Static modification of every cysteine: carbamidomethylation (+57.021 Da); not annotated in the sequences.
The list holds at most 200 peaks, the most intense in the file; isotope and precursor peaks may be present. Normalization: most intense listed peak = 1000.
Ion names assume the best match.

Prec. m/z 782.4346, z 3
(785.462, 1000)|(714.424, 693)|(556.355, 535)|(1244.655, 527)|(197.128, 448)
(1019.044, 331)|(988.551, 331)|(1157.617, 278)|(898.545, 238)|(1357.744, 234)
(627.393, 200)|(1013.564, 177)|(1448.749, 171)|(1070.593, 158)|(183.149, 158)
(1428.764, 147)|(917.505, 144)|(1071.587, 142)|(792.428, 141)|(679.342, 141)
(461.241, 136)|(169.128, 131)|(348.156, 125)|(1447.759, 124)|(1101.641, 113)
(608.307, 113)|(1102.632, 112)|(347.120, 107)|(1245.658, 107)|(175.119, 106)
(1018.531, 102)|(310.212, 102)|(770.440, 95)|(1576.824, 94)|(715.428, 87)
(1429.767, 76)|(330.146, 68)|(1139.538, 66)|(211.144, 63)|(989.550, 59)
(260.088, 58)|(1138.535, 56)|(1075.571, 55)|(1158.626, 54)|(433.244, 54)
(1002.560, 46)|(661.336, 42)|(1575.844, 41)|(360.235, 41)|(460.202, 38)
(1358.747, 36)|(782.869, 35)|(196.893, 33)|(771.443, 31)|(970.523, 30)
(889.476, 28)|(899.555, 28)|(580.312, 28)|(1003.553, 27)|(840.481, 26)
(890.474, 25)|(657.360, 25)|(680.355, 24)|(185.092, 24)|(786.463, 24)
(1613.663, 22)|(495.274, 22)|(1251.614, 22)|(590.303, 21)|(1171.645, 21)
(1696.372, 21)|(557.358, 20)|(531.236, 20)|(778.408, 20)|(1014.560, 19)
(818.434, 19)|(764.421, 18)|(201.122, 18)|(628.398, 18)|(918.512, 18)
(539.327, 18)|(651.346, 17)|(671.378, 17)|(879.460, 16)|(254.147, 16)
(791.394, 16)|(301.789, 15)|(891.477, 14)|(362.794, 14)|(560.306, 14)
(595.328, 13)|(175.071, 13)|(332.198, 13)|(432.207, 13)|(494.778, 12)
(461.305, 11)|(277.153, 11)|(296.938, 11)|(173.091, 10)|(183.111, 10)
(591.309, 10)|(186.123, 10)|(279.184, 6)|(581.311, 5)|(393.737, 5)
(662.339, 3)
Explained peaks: 175.119 y1, 360.235 y3, 556.355 y5, 627.393 y6, 714.424 y7, 785.462 y8, 898.545 y9, 1013.564 y10, 1070.593 y11, 1157.617 y12, 1244.655 y13, 1357.744 y14, 1428.764 y15, 1575.844 y16, 197.128 b2, 310.212 b3, 657.360 b6, 770.440 b7, 917.505 b8, 988.551 b9, 1101.641 b10, 539.327 y5-NH3, 175.071 SS internal, 183.111 LS-H2O internal, 183.149 PI-CO internal, 185.092 PS internal, 186.123 GK internal, 201.122 LS internal, 211.144 PI internal, 254.147 PVG internal, 260.088 SGD internal, 277.153 YL internal, 330.146 PSY-H2O internal, 332.198 LFA internal, 347.120 SSGD internal, 348.156 PSY internal, 461.241 IPSY internal, 608.307 PSYLF internal, 671.378 PIPSYL internal, 679.342 PSYLFA internal, 557.358 y5 M+1, 628.398 y6 M+1, 715.428 y7 M+1, 771.443 b7 M+1, 786.463 y8 M+1, 899.555 y9 M+1, 918.512 b8 M+1, 989.550 b9 M+1, 1014.560 y10 M+1, 1158.626 y12 M+1, 1245.658 y13 M+1, 1358.747 y14 M+1, 1429.767 y15 M+1
Candidates:
* VPIPSYLFALSSGDIASAPVGKR (0.99)
Modifications: none | Molecular formula: C108H173N27O31 | Calculated monoisotopic mass: 2344.2791 Da | Intensity explained: 76% | From protein: Leukotriene A(4) hydrolase (SMACR_06601, A0A8S9A0U2) | Species: Sordaria macrospora | Neutral mass: 2344.282 Da

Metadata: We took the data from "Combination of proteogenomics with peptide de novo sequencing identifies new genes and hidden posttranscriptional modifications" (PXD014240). Organism of origin: Sordaria macrospora. Protease used: trypsin.